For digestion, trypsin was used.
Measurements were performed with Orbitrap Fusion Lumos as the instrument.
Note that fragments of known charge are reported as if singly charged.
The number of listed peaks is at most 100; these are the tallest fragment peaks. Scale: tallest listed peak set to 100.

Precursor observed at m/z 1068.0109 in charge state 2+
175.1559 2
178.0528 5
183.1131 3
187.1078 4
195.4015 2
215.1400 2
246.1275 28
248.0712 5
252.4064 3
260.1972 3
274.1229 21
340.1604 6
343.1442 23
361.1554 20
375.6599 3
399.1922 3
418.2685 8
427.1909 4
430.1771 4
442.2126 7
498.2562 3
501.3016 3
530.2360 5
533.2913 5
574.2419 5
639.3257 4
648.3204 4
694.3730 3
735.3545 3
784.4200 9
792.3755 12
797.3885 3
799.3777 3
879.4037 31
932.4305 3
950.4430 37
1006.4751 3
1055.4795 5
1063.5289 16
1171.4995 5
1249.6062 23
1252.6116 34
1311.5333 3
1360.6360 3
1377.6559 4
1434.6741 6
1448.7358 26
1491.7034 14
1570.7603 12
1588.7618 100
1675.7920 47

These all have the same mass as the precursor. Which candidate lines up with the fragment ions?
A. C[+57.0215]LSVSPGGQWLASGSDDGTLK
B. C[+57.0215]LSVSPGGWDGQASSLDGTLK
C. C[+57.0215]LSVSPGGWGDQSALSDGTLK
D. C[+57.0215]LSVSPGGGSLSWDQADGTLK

A. Matched b and y ions stand at 17 for A, 10 for B, 10 for C and 10 for D.

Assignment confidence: 99%
Assigned peaks: 187.11 = internal-SV, 215.14 = internal-TL, 246.13 = a2+, 260.20 = y2+, 274.12 = b2+, 340.16 = internal-PGGQ, 343.14 = b3-H2O+, 361.16 = b3+, 418.27 = y4+, 442.21 = b4-H2O+, 533.29 = y5+, 639.33 = internal-PGGQWL, 648.32 = y6+, 735.35 = y7+, 792.38 = y8+, 879.40 = y9+, 932.43 = y10-H2O+, 950.44 = y10+, 1055.48 = b10-NH3+, 1063.53 = y11+, 1249.61 = y12+, 1360.64 = y13-NH3+, 1377.66 = y13+, 1434.67 = y14+, 1491.70 = y15+, 1570.76 = y16-H2O+, 1588.76 = y16+, 1675.79 = y17+